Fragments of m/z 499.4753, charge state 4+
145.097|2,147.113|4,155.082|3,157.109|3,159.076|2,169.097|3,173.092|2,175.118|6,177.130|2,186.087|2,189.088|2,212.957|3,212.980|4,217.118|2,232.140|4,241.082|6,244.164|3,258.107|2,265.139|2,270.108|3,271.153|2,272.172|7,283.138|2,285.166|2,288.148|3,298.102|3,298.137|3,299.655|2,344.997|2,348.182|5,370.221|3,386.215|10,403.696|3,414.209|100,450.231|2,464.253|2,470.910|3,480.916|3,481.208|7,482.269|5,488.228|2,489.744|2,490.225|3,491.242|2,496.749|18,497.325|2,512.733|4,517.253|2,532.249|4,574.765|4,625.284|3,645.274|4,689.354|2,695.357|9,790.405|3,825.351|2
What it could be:
  RMQNDTTDNETAEKEGR	strong, 90%
PTMs: none | Elemental formula: C76H127N27O34S | Calculated monoisotopic mass: 1993.8759 Da | Error: -1.9 ppm | Share of listed intensity explained: 12% | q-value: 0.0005 | Neutral mass: 1993.872 Da
Matched peaks: 157.109: y1-H2O; 175.118: y1; 232.140: y2; 288.148: b2; 517.253: y9++; 574.765: y10++; 625.284: y11++; 645.274: b5; 689.354: y6; 790.405: y7

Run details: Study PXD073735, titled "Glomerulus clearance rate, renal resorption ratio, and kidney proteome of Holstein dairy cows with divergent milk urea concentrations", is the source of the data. The specimen is from Bos taurus. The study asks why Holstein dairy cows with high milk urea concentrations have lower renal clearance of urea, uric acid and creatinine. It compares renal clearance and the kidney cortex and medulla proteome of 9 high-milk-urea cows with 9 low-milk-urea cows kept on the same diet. Experimental condition: strain: German Holstein; material: kidney cortex and medulla; medium: total mixed ration, 15% crude protein. Protease: trypsin. Note that the instrument was Q Exactive HF.